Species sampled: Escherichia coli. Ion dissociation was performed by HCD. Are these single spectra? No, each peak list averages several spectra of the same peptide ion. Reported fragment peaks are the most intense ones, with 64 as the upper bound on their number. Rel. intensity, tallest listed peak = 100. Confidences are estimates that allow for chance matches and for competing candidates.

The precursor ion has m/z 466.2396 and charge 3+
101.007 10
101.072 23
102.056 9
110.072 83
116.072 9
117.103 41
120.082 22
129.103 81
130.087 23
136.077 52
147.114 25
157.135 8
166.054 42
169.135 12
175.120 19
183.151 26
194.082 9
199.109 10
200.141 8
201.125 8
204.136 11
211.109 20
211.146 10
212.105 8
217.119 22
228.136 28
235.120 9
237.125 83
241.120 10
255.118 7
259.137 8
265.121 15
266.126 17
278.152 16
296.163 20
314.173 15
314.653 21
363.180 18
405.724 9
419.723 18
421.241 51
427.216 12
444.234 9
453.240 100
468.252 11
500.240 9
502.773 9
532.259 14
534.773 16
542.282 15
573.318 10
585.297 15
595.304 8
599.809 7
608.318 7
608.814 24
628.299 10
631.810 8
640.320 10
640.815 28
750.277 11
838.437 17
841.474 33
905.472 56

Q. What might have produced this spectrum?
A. VQTYPGRFPM[+15.9949]GK
Estimated confidence: secure, 99%

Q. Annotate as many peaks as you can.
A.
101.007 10 n/a
101.072 23 immonium Q
102.056 9 n/a
110.072 83 n/a
116.072 9 n/a
117.103 41 n/a
120.082 22 immonium F
129.103 81 y1-H2O
130.087 23 y1-NH3
136.077 52 immonium Y
147.114 25 y1
157.135 8 n/a
166.054 42 n/a
169.135 12 n/a
175.120 19 n/a
183.151 26 n/a
194.082 9 n/a
199.109 10 n/a
200.141 8 a2
201.125 8 n/a
204.136 11 y2
211.109 20 b2-NH3
211.146 10 n/a
212.105 8 n/a
217.119 22 n/a
228.136 28 b2
235.120 9 n/a
237.125 83 n/a
241.120 10 n/a
255.118 7 n/a
259.137 8 n/a
265.121 15 n/a
266.126 17 n/a
278.152 16 n/a
296.163 20 n/a
314.173 15 n/a
314.653 21 n/a
363.180 18 n/a
405.724 9 n/a
419.723 18 n/a
421.241 51 y8-CH4SO++
427.216 12 n/a
444.234 9 n/a
453.240 100 y8++
468.252 11 n/a
500.240 9 n/a
502.773 9 y9-CH4SO++
532.259 14 n/a
534.773 16 y9++
542.282 15 n/a
573.318 10 n/a
585.297 15 y10++
595.304 8 n/a
599.809 7 n/a
608.318 7 n/a
608.814 24 n/a
628.299 10 n/a
631.810 8 n/a
640.320 10 y11-H2O++
640.815 28 y11-NH3++
750.277 11 n/a
838.437 17 n/a
841.474 33 y8-CH4SO
905.472 56 y8